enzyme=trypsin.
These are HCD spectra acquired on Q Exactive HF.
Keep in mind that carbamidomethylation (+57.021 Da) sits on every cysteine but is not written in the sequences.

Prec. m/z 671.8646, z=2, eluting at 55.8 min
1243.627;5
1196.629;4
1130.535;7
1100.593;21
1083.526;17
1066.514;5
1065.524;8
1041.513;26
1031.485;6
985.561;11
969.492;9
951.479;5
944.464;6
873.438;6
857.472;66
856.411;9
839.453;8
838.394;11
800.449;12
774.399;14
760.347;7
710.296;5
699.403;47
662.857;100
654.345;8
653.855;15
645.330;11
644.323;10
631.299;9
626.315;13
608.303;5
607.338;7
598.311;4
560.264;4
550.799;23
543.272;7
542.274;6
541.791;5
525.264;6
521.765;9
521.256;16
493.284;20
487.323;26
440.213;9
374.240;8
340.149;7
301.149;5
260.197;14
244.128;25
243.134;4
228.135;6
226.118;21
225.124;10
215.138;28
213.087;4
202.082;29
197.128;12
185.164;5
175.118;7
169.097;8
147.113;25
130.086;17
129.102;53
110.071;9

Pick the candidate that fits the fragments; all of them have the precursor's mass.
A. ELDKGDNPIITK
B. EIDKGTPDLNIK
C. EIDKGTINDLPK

Choice B (EIDKGTPDLNIK).

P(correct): 99%
Peak annotations: precursor-18^2+ (662.857); y8 (857.472); y1-18 (129.102); y6 (699.403); a2 (215.138); y4 (487.323); y1 (147.113); internal-DK (244.128); y10^2+ (550.799); y10 (1100.593); y9^2+ (493.284); y1-17 (130.086); b10 (1083.526); y2 (260.197); b6-18 (626.315); y7 (800.449); y9 (985.561); b8-18 (838.394); b6 (644.323); b2-18 (225.124); internal-PDLN (440.213); b8 (856.411); b9 (969.492); y3 (374.240); b10-18 (1065.524); y8-18 (839.453); b3-18 (340.149); y11^2+ (607.338); b5 (543.272); internal-LN (228.135); b5-18 (525.264); b10^2+ (542.274); b10-17 (1066.514); b9-18 (951.479); y10-18^2+ (541.791); b2 (243.134); internal-PD (213.087); b11 (1196.629)
Apparently also in the isolation window: SNVPALEACPQR (2+), giving y1 (175.118); b2 (202.082); b3 (301.149); y4 (560.264); y5 (631.299); y8 (944.464); y9 (1041.513)